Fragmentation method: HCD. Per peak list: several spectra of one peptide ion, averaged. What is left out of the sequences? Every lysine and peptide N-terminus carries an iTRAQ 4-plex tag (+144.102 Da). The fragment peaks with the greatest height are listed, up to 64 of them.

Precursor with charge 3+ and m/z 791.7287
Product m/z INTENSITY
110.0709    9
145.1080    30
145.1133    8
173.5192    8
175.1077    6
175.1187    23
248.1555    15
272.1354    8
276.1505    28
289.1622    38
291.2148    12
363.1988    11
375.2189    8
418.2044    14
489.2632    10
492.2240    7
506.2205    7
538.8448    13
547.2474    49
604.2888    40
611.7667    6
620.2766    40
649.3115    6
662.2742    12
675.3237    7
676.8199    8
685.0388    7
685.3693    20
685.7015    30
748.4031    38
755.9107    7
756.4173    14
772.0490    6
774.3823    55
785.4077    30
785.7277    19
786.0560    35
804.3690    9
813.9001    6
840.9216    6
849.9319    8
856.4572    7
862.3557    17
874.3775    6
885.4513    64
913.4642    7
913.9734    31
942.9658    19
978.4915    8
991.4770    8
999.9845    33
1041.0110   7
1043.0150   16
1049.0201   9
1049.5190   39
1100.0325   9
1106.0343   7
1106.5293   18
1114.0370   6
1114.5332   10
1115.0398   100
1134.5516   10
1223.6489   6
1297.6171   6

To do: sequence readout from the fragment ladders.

Precursor neutral mass is 2372.164 Da (m/z 791.7287, charge state 3+).

y-ion series, C-terminus onward, starting at 19.018 (water plus a proton):
y1 175.1187: +156.1009 = R
y2 289.1622: +114.0435 = N
y3 418.2044: +129.0422 = E
y4 547.2474: +129.0430 = E
y5 662.2742: +115.0268 = D
y7 862.3557: +200.0815 = possibly A + E, or C + P
y8 1134.5516: +272.1959 = K(+144.10)
y9 1297.6171: +163.0655 = Y
From the final y ion to the full peptide (MH+): 1075.55 = a stretch of undetermined residues

b series (read from the N-terminus; start 1.007, a proton):
b1 276.1505: +275.1432 = M with the terminal +144.10
b2 375.2189: +99.0684 = V
b3 489.2632: +114.0443 = N
b4 604.2888: +115.0256 = D
b5 675.3237: +71.0349 = A
b6 804.3690: +129.0453 = E

Between the cleavages of b 804.3690 and y 1297.6171, by the precursor mass: 272.19 = K(+144.10)

Partial sequence: MVNDAEKYK<200.0815>DEENR.

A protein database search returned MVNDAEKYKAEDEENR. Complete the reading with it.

Gap 200.0815 -> AE (200.080)
Peptide mass: 2372.164 Da (calculated).

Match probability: 0.99
Peaks accounted for:
145.1080: whole tag
175.1187: y1
248.1555: a1
272.1354: y2-NH3
276.1505: b1
289.1622: y2
375.2189: b2
418.2044: y3
489.2632: b3
547.2474: y4
604.2888: b4
649.3115: y9(2+)
662.2742: y5
675.3237: b5
756.4173: b9(2+)
785.4077: y10(2+)
785.7277: p-H2O(3+)
786.0560: p-NH3(3+)
804.3690: b6
840.9216: y11-H2O(2+)
849.9319: y11(2+)
856.4572: b11(2+)
862.3557: y7
885.4513: y12(2+)
913.9734: b12(2+)
942.9658: y13(2+)
978.4915: b13(2+)
991.4770: y14-NH3(2+)
999.9845: y14(2+)
1041.0110: y15-NH3(2+)
1043.0150: b14(2+)
1049.5190: y15(2+)
1100.0325: b15(2+)
1134.5516: y8
1297.6171: y9